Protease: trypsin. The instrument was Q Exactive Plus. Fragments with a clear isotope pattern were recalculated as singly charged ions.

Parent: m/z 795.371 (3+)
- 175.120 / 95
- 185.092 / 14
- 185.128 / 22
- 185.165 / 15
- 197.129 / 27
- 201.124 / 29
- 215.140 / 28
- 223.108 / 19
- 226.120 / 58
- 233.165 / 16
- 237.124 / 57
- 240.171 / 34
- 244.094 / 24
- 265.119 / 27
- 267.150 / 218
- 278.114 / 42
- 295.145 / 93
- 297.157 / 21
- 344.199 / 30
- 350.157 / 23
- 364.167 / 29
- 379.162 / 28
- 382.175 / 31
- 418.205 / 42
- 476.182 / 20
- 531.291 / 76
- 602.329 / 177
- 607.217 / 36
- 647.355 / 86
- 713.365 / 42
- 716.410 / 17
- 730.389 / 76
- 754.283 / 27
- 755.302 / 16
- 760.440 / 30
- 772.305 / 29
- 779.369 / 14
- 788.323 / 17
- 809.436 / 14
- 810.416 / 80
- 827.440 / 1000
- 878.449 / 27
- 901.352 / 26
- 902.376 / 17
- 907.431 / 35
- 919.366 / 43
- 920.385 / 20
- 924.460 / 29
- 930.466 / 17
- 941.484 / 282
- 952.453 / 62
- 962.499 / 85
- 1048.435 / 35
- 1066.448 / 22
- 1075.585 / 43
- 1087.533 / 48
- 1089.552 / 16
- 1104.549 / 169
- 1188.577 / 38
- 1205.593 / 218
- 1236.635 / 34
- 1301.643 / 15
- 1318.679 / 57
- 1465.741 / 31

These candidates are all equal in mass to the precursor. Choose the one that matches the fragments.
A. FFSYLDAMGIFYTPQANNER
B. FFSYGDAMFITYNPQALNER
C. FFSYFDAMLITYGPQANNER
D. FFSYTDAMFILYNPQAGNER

B, that is, FFSYGDAMFITYNPQALNER.

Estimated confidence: 99%
Assigned peaks:
ion	m/z
y1	175.120
y3	418.205
y4	531.291
y5	602.329
y6	730.389
y7	827.440
y8	941.484
y9	1104.549
y10	1205.593
y11	1318.679
y12	1465.741
b2	295.145
b3	382.175
b7	788.323
b8	919.366
b9	1066.448
y6-NH3	713.365
y7-H2O	809.436
y7-NH3	810.416
y8-NH3	924.460
y9-NH3	1087.533
y10-NH3	1188.577
y11-NH3	1301.643
b3-H2O	364.167
b8-H2O	901.352
b9-H2O	1048.435
a2	267.150
int AL	185.128
int IT-H2O	197.129
int IT	215.140
int PQ	226.120
int TY-CO	237.124
int NE	244.094
int TY	265.119
int YN	278.114
int PQA	297.157
int AMF	350.157
int TYN	379.162